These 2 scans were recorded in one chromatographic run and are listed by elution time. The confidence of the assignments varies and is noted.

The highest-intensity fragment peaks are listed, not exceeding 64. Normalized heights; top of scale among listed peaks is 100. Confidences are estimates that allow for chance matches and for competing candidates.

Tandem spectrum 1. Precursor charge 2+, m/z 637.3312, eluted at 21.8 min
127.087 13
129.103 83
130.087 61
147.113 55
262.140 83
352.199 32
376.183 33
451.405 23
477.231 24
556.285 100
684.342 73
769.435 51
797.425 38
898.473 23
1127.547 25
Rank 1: QLQEDRKNDK
Probability: 0.80
Competing matches: other (prob. 0.20)
Measured neutral mass: 1272.648 Da
Peak annotations:
m/z 147.113: y(1)
m/z 262.140: y(2)
m/z 376.183: y(3)
m/z 898.473: b(7)
m/z 1127.547: b(9)
m/z 129.103: y(1)-H2O
m/z 130.087: y(1)-NH3
m/z 352.199: b(3)-H2O

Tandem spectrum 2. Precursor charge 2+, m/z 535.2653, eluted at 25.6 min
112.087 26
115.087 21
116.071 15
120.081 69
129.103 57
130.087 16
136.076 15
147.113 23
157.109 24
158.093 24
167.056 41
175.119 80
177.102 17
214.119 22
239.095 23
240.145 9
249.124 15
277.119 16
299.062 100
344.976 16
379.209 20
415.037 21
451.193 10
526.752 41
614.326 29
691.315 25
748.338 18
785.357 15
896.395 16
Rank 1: RQGYGEGFR
Probability: 0.85
Competing matches: other (prob. 0.15)
Formula: C46H68N16O14 | Precursor error: +5.6 ppm | Bonds covered: 4 of 8 | Measured neutral mass: 1068.516 Da
Peak annotations:
m/z 175.119: y(1)
m/z 379.209: y(3)
m/z 785.357: y(7)
m/z 691.315: b(6)
m/z 748.338: b(7)
m/z 157.109: y(1)-H2O
m/z 158.093: y(1)-NH3
m/z 896.395: y(8)-NH3
m/z 526.752: precursor-NH3 2+
m/z 112.087: Imm-R-NH3
m/z 120.081: Imm-F
m/z 136.076: Imm-Y

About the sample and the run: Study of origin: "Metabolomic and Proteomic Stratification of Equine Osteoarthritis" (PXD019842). Source organism: Equus caballus. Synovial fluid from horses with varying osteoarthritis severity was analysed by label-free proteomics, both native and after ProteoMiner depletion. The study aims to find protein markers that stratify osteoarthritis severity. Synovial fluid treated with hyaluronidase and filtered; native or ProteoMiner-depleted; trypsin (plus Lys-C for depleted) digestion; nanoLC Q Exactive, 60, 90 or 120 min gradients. Experimental condition: material: synovial fluid; extract: ProteoMiner depleted. The protease used was trypsin. The experiment used Q Exactive as its mass spectrometer.